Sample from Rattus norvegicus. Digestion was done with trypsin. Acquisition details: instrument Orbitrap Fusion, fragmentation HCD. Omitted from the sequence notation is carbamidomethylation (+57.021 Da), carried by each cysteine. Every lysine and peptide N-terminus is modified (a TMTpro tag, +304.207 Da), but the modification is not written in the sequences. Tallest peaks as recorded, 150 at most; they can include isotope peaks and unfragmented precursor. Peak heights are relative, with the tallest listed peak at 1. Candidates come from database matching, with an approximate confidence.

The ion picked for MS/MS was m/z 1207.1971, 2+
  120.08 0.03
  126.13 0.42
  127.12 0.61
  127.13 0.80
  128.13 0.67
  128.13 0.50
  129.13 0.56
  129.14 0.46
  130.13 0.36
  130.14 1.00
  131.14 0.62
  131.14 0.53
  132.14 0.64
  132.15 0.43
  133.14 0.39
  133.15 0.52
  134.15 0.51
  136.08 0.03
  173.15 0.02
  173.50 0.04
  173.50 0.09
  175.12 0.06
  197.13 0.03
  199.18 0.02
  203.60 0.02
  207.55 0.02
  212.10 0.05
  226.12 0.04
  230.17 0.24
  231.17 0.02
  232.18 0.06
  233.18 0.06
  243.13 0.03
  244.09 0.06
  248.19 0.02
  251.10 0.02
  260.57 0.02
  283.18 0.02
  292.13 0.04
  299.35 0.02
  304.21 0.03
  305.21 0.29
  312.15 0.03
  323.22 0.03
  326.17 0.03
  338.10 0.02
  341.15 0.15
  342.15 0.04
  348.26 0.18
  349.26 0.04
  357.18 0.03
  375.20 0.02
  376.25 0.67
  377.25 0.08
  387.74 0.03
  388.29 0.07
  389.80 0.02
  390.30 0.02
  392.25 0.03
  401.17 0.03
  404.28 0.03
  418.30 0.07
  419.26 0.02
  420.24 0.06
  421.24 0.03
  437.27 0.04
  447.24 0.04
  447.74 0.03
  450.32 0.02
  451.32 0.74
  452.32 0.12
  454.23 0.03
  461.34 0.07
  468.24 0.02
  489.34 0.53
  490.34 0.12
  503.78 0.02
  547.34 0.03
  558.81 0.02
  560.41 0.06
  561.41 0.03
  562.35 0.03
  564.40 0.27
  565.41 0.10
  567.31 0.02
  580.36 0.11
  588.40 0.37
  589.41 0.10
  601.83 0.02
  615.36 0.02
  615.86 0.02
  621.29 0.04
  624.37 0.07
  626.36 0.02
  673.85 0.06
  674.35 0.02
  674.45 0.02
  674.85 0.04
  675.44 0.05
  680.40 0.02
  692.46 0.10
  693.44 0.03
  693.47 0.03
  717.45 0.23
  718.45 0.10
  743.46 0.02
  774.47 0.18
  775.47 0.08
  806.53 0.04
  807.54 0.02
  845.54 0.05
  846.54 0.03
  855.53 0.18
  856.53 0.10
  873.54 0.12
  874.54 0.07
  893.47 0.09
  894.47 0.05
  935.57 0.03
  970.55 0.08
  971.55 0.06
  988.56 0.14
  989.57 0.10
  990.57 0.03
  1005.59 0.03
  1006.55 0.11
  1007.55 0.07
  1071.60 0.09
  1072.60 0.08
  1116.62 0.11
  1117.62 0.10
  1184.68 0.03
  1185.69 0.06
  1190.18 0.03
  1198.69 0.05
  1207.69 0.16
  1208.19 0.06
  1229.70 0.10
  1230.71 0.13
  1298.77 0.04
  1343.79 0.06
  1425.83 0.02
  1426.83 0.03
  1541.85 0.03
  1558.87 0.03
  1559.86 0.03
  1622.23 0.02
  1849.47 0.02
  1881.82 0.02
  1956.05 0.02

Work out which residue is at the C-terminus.
Lysine (K)

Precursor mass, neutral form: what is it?
The neutral mass is 2412.380 Da, from (m/z − 1.00728) × 2.

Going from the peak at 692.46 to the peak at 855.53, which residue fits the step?
The two peaks differ by 163.07; this matches tyrosine (Y), residue mass 163.06.

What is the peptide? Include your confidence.
ALVEGVDQLLTDYQIK
How sure: 0.99
Other possibilities: nothing close

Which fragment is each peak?
451.32	y(1) +K
564.40	y(2) +I
692.46	y(3) +Q
855.53	y(4) +Y
970.55	y(5) +D
1071.60	y(6) +T
1184.68	y(7) +L
1425.83	y(9) +QL
376.25	b(1) +A
489.34	b(2) +L
588.40	b(3) +V
717.45	b(4) +E
774.47	b(5) +G
873.54	b(6) +V
988.56	b(7) +D
1116.62	b(8) +Q
1229.70	b(9) +L
1558.87	b(12) +LTD
674.45	y(3)-H2O
675.44	y(3)-NH3
1541.85	b(12)-NH3
348.26	a(1)
461.34	a(2)
560.41	a(3)
845.54	a(6)
1198.69	parent-NH3^2
244.09	internal DQ
292.13	internal YQ
357.18	internal DQL
401.17	internal EGVD
136.08	Imm-Y
305.21	tag ion
126.13	reporter
127.12	reporter
127.13	reporter
128.13	reporter
128.13	reporter
129.13	reporter
129.14	reporter
130.13	reporter
130.14	reporter
131.14	reporter
131.14	reporter
132.14	reporter
132.15	reporter
133.14	reporter
133.15	reporter
134.15	reporter
349.26	a(1)+i
377.25	b(1)+i
452.32	y(1)+i
490.34	b(2)+i
561.41	a(3)+i
565.41	y(2)+i
589.41	b(3)+i
693.47	y(3)+i
718.45	b(4)+i
775.47	b(5)+i
846.54	a(6)+i
856.53	y(4)+i
874.54	b(6)+i
971.55	y(5)+i
989.57	b(7)+i
990.57	b(7)+2i
1072.60	y(6)+i
1117.62	b(8)+i
1230.71	b(9)+i
1426.83	y(9)+i
1559.86	b(12)+i

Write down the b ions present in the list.
b1, b2, b3, b4, b5, b6, b7, b8, b9 and b12.

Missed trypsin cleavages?
No missed sites.

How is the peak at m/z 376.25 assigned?
m/z: 376.25 | Ion: b(1) | Description: the first residue (A), charge 1+

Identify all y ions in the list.
y1, y2, y3, y4, y5, y6, y7 and y9.